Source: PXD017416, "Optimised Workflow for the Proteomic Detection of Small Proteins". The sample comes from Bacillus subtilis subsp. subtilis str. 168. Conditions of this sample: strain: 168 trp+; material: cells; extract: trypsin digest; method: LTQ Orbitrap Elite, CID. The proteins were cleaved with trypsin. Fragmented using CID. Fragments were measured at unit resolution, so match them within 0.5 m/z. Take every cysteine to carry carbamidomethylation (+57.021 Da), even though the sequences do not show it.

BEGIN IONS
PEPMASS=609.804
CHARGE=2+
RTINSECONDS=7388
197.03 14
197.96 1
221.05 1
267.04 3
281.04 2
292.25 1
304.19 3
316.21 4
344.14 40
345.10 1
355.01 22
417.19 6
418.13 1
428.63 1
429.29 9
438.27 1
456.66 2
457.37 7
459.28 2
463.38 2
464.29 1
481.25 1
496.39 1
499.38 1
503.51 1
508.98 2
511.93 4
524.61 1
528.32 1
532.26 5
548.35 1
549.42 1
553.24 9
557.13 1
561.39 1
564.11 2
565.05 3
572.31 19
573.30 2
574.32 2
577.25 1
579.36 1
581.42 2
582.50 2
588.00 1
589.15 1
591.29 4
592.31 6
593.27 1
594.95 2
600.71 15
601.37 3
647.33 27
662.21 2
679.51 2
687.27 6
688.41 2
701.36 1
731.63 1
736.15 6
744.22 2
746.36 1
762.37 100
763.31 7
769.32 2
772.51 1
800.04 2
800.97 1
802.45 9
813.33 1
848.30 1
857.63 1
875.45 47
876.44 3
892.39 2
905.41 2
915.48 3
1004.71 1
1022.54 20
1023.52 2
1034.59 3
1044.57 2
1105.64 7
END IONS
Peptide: no peptide assigned
Neutral mass: 1217.593 Da